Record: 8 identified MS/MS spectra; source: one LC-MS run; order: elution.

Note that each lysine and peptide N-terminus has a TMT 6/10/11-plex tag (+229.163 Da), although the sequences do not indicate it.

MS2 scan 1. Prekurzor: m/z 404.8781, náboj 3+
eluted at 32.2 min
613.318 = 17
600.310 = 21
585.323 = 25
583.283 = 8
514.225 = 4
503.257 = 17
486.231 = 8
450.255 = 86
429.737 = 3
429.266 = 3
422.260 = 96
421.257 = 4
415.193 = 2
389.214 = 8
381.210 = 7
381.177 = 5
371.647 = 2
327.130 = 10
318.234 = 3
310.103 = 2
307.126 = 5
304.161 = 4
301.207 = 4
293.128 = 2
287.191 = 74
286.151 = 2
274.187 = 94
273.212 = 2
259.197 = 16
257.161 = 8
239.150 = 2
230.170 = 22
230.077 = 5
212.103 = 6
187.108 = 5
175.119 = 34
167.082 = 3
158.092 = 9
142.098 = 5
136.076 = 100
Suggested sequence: GYYPNDVR (99%)
Monoisotopic mass: 1211.6138 Da
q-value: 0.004
Neutral mass: 1211.612 Da
Fragment matches:
136.076,Imm-Y
422.260,a2
274.187,y2
450.255,b2
287.191,b1
175.119,y1
585.323,a3
230.170,tag ion
600.310,y5
613.318,b3
503.257,y4
259.197,a1
327.130,internal-PND
158.092,y1-17
257.161,y2-17
389.214,y3
486.231,y4-17
583.283,y5-17
212.103,internal-PN
230.077,internal-ND

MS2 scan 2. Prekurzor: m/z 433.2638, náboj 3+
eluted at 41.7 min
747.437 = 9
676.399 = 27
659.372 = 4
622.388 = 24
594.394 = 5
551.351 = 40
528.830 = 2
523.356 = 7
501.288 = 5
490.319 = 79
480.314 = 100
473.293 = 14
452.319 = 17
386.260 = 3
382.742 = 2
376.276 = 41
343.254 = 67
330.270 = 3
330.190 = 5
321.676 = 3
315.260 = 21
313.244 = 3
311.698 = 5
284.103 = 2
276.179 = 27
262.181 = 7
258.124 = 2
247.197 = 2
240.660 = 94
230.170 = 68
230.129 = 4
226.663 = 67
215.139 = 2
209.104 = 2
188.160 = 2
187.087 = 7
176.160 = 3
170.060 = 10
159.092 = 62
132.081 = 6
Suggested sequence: LHAAWNK (99%)
Monoisotopic mass: 1296.7708 Da
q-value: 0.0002
Neutral mass: 1296.770 Da
Fragment matches:
480.314,b2
240.660,b2^2
490.319,y2
230.170,tag ion
343.254,b1
159.092,Imm-W
376.276,y1
551.351,b3
276.179,b3^2
676.399,y3
622.388,b4
315.260,a1
452.319,a2
473.293,y2-17
747.437,y4
523.356,a3
311.698,b4^2
594.394,a4
330.190,y3-17^2
659.372,y3-17
230.129,internal-AW-28
258.124,internal-AW
209.104,internal-HA

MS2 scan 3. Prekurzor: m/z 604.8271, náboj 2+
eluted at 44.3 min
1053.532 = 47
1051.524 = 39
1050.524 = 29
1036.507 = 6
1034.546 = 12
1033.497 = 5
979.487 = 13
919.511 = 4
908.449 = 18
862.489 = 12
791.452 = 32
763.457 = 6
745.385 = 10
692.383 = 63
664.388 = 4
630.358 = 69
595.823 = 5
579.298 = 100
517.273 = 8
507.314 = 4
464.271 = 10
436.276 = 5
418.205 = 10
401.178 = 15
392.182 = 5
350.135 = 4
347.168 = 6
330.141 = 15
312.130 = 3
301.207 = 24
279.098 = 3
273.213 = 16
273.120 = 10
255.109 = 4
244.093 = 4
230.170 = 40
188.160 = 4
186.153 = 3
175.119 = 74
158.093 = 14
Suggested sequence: AYDLVAGDR (99%)
Monoisotopic mass: 1207.6400 Da
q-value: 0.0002
Neutral mass: 1207.640 Da
Fragment matches:
579.298,b3
175.119,y1
630.358,y6
692.383,b4
230.170,tag ion
791.452,b5
301.207,b1
908.449,y8
273.213,a1
401.178,y4-17
330.141,y3-17
158.093,y1-17
1034.546,b8
862.489,b6
745.385,y7
464.271,b2
418.205,y4
273.120,y2-17
517.273,y5
763.457,a5
347.168,y3
392.182,internal-YDL
436.276,a2
595.823,precursor-18^2
664.388,a4
919.511,b7
244.093,internal-AGD
279.098,internal-YD

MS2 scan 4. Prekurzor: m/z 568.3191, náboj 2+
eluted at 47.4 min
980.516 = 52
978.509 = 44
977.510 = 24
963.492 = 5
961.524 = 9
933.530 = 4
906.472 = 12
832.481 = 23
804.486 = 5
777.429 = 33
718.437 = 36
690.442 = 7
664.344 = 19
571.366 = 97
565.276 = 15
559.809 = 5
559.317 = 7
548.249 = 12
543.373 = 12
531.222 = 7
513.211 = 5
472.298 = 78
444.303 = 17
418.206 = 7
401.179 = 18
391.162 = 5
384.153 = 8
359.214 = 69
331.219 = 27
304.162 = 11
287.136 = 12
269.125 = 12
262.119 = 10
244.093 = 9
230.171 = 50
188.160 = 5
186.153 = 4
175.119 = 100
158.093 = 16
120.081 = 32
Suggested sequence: EIVFNER (99%)
Monoisotopic mass: 1134.6236 Da
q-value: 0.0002
Neutral mass: 1134.624 Da
Fragment matches:
175.119,y1
571.366,b3
472.298,b2
359.214,b1
230.171,tag ion
718.437,b4
777.429,y6
120.081,Imm-F
331.219,a1
832.481,b5
664.344,y5
401.179,y3-17
444.303,a2
158.093,y1-17
565.276,y4
287.136,y2-17
543.373,a3
548.249,y4-17
304.162,y2
262.119,internal-FN
961.524,b6
244.093,internal-NE
690.442,a4
559.317,precursor-18^2
418.206,y3
559.809,precursor-17^2
804.486,a5
391.162,internal-FNE
933.530,a6

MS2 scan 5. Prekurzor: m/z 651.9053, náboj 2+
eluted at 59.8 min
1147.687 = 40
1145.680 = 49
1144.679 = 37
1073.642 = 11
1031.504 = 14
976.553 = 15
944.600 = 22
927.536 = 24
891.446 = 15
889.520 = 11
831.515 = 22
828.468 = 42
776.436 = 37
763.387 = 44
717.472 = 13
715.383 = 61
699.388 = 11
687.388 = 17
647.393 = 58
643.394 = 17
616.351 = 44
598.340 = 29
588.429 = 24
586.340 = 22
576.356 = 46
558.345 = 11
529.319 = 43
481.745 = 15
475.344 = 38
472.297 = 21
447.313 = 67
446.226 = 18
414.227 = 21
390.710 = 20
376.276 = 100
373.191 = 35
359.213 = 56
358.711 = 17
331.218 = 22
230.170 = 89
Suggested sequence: ELNEIVK (99%)
Monoisotopic mass: 1301.7960 Da
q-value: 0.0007
Neutral mass: 1301.796 Da
Fragment matches:
376.276,y1
230.170,tag ion
715.383,b4
359.213,b1
828.468,b5
475.344,y2
588.429,y3
927.536,b6
586.340,b3
331.218,a1
944.600,y6
831.515,y5
472.297,b2
687.388,a4
643.394,precursor-17^2
717.472,y4
558.345,a3

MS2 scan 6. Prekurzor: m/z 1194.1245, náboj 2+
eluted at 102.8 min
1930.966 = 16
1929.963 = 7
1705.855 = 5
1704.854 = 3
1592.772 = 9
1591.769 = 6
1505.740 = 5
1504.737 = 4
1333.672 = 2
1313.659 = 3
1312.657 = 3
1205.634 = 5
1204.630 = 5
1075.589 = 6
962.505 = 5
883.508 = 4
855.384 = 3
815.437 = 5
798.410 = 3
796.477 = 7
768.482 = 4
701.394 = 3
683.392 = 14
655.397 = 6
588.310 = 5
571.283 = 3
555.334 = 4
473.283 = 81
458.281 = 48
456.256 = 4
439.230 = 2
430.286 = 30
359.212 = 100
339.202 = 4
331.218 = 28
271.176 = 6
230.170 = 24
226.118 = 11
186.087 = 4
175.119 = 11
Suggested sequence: EVPQLSGNEELFNLDGQIR (99%)
Monoisotopic mass: 2386.2331 Da
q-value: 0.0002
Neutral mass: 2386.234 Da
Fragment matches:
359.212,b1
473.283,y4
458.281,b2
430.286,a2
331.218,a1
230.170,tag ion
1930.966,y17 M+1
683.392,b4
175.119,y1
226.118,internal-PQ
1592.772,y14 M+1
1929.963,y17
796.477,b5
1075.589,y9
1591.769,y14
655.397,a4
271.176,y2-17
962.505,y8
815.437,y7
1505.740,y13 M+1
588.310,y5
1705.855,y15 M+1
1205.634,y10 M+1
1204.630,y10
1504.737,y13
768.482,a5
339.202,internal-PQL
883.508,b6
555.334,b3
456.256,y4-17
186.087,internal-GQ
701.394,y6
798.410,y7-17
1313.659,b10 M+1
1312.657,b10
1704.854,y15
571.283,y5-17
1333.672,y11

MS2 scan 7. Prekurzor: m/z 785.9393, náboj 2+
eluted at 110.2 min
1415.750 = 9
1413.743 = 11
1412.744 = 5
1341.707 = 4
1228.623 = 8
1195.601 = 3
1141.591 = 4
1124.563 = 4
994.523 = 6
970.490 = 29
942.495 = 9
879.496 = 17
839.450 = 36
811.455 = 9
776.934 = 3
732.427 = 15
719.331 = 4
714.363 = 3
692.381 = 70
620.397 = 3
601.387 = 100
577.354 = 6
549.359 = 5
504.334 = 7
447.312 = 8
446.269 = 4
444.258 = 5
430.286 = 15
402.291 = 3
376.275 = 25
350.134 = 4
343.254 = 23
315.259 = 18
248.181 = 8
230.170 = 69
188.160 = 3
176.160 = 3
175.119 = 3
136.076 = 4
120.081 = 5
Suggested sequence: LSFDFMPGAK (99%)
Monoisotopic mass: 1569.8631 Da
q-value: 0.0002
Neutral mass: 1569.864 Da
Fragment matches:
601.387,y4
692.381,b4
230.170,tag ion
839.450,b5
970.490,b6
376.275,y1
343.254,b1
315.259,a1
879.496,y6
430.286,b2
732.427,y5
811.455,a5
942.495,a6
1228.623,y9
447.312,y2
504.334,y3
994.523,y7
577.354,b3
549.359,a3
120.081,Imm-F
350.134,internal-SFD
1141.591,y8
1124.563,b8
776.934,precursor-18^2
402.291,a2
1195.601,b9

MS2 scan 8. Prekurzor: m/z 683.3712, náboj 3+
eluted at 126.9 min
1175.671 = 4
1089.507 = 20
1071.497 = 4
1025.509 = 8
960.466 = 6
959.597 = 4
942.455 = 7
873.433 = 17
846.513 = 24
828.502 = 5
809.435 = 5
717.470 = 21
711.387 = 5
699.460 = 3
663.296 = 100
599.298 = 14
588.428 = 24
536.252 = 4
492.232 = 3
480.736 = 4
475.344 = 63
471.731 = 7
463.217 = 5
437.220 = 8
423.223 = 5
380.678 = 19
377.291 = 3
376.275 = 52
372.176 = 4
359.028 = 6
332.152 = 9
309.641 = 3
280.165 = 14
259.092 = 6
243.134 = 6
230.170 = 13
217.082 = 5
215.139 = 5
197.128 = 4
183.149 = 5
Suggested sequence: M(ox)DGNPLSEIEEIVK (99%)
Monoisotopic mass: 2047.0913 Da
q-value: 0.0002
Neutral mass: 2047.092 Da
Fragment matches:
663.296,b4
475.344,y2
376.275,y1
846.513,y5
588.428,y3
717.470,y4
1089.507,b8
873.433,b6
599.298,b4-64
230.170,tag ion
1025.509,b8-64
942.455,b7-18
259.092,internal-EE
243.134,internal-EI
960.466,b7
809.435,b6-64
215.139,internal-EI-28
217.082,internal-SE
828.502,y5-18
372.176,internal-EIE
1175.671,y8
1071.497,b8-18
959.597,y6
699.460,y4-18
492.232,b2

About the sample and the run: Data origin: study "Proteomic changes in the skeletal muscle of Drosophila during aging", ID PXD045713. Organism(s): Drosophila melanogaster. Experimental condition: run type: fraction series; strain: w1118; material: thorax (skeletal muscle), male; mixed conditions: age 1 week and 8 weeks; fraction: 12. The proteins underwent trypsin digestion. Run on Orbitrap Fusion, fragmented with HCD.